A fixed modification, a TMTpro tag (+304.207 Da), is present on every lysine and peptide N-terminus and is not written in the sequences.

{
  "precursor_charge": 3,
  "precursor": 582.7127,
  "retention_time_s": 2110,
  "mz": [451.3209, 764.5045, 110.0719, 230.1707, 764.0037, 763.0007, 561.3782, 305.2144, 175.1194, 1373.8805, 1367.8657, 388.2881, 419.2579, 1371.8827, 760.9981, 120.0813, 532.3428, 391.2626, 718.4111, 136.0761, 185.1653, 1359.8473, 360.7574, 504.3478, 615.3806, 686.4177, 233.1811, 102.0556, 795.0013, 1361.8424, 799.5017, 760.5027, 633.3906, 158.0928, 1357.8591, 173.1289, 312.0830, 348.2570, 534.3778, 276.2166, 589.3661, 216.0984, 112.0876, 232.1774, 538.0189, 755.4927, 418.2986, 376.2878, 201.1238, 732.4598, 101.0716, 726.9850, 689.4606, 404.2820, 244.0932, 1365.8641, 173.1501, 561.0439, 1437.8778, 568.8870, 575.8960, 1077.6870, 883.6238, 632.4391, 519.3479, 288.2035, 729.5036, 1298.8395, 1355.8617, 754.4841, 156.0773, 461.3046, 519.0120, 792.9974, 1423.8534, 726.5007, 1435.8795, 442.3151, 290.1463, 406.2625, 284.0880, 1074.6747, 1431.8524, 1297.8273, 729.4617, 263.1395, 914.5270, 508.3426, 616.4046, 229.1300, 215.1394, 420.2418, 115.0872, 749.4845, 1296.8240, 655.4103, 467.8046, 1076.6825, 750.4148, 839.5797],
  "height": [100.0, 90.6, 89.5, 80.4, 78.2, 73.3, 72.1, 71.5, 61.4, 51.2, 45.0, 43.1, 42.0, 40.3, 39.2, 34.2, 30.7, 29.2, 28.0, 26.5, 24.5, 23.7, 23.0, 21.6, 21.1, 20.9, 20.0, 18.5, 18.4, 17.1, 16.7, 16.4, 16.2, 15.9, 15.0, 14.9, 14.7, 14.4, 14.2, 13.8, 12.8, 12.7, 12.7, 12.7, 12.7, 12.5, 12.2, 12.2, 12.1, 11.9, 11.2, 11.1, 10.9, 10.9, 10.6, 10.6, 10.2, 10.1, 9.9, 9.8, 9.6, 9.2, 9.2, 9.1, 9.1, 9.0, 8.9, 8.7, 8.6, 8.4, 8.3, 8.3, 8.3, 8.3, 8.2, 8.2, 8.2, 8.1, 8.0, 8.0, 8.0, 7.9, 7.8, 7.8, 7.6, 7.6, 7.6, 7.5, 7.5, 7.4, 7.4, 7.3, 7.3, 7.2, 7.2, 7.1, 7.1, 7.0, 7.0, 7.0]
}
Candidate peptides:
* NLM(+15.99)ALKK - 90%
Formula: C60[13C]21H143N13[15N]6O19S | Theoretical neutral mass: 1745.1055 Da | Mass error: +6.2 ppm | Bond coverage: 6 of 6 | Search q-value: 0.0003 | Protein: Palmitoyl-protein thioesterase 1 (Ppt1, O88531) | Organism: Mus musculus | Precursor neutral mass: 1745.116 Da | Residues the ladder does not order: none
Peak annotations: y1 = 451.3209, y2 = 883.6238, y2++ = 442.3151, y4++ = 534.3778, b1 = 419.2579, b2 = 532.3428, b4 = 750.4148, b3-CH4SO = 615.3806, b4-CH4SO = 686.4177, b5-CH4SO = 799.5017, a1 = 391.2626, a2 = 504.3478, p-CH4SO+++ = 561.3782, intact tag = 305.2144

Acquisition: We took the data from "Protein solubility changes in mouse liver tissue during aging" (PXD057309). The sample derives from Mus musculus. Sample details: run type: fraction series; material: liver; fraction: 22. Cleaved with trypsin. Spectra were acquired by HCD fragmentation; the instrument was Orbitrap Exploris 480.